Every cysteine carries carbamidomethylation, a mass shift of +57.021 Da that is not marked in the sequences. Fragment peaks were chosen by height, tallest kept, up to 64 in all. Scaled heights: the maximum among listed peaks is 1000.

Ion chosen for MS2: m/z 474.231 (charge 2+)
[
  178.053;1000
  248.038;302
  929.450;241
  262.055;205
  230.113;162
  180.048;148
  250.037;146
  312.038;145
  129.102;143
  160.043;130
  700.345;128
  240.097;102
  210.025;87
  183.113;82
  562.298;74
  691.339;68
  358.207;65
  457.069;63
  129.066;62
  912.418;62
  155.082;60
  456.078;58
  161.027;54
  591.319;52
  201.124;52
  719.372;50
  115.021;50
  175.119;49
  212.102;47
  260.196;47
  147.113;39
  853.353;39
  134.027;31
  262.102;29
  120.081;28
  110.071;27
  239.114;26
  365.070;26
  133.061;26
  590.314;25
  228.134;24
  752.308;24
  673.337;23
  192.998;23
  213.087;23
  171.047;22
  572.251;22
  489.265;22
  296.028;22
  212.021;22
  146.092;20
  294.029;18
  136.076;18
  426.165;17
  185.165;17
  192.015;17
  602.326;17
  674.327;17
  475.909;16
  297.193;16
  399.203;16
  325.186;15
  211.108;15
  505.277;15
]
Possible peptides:
#1 QQEGFKPN, probability 99%
Mods: none
Chemical formula: C41H62N12O14
Explained intensity: 18%
Bond coverage: 6 of 7
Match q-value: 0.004
Protein: Paraspeckle component 1 (PSPC1, Q8WXF1)
Residues: 375-382
Precursor neutral mass: 946.447 Da
Peak labels: 120.081 (imm. F) | 133.061 (y1) | 212.102 (y2-H2O) | 213.087 (y2-NH3) | 230.113 (y2) | 239.114 (b2-H2O) | 240.097 (b2-NH3) | 358.207 (y3) | 399.203 (b7-H2O++) | 426.165 (b4-NH3) | 505.277 (y4) | 562.298 (y5) | 572.251 (b5-H2O) | 673.337 (y6-H2O) | 691.339 (y6) | 700.345 (b6-H2O)

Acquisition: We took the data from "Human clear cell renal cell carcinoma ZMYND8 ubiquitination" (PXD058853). Taxonomy: Homo sapiens. The sample: strain: HEK293T; material: cell lysate immunoprecipitate; genotype: overexpression of tagged ZMYND8, ubiquitin and SPOP. Enzymatic digestion was performed using trypsin. The measurements were made on LTQ Orbitrap Elite. Peaks come from MaxQuant's processed lists, in which most multiply charged fragments are given as 1+.